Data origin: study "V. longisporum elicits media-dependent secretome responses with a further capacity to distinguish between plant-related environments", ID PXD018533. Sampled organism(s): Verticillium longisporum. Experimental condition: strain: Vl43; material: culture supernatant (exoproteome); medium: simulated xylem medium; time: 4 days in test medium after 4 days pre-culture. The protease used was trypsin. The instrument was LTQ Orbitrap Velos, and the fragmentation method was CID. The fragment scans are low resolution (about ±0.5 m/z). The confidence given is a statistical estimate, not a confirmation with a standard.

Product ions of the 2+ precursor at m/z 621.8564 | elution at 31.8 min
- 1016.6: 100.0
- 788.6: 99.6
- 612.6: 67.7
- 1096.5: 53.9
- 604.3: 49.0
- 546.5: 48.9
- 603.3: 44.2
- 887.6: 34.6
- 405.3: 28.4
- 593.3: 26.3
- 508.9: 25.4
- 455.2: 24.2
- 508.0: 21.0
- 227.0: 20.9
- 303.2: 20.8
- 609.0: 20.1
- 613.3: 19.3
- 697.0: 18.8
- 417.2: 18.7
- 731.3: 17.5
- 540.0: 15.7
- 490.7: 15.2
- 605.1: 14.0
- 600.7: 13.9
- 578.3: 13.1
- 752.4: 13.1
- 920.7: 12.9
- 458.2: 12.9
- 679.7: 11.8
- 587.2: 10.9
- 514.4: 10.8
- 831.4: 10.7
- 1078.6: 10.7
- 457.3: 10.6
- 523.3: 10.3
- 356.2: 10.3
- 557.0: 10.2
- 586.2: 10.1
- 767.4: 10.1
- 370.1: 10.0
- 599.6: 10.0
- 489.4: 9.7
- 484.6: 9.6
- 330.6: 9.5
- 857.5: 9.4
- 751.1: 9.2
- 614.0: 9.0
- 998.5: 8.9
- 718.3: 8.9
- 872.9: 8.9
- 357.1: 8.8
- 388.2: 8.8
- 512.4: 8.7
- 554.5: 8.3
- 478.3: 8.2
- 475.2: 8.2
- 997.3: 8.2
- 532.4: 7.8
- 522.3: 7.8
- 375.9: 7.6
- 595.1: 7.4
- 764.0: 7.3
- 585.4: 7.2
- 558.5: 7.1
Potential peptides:
1. LIEVGNASQALK (confidence 0.99)
PTMs: none
Chemical formula: C54H95N15O18
Monoisotopic mass: 1241.6980 Da
Error: +0.2 ppm
Intensity explained: 45%
Bond coverage: 6 of 11
Neutral mass: 1241.698 Da
Peptide ends: one end was not made by the enzyme
Order not shown by the fragments: N6-A7, S8-L11
Annotated peaks: 546.5 [y5] | 731.3 [y7] | 788.6 [y8] | 887.6 [y9] | 1016.6 [y10] | 508.9 [y10 2+] | 227.0 [b2] | 356.2 [b3] | 455.2 [b4] | 512.4 [b5] | 1096.5 [b11] | 998.5 [y10-H2O] | 767.4 [b8-NH3] | 1078.6 [b11-H2O] | 612.6 [prec-H2O 2+]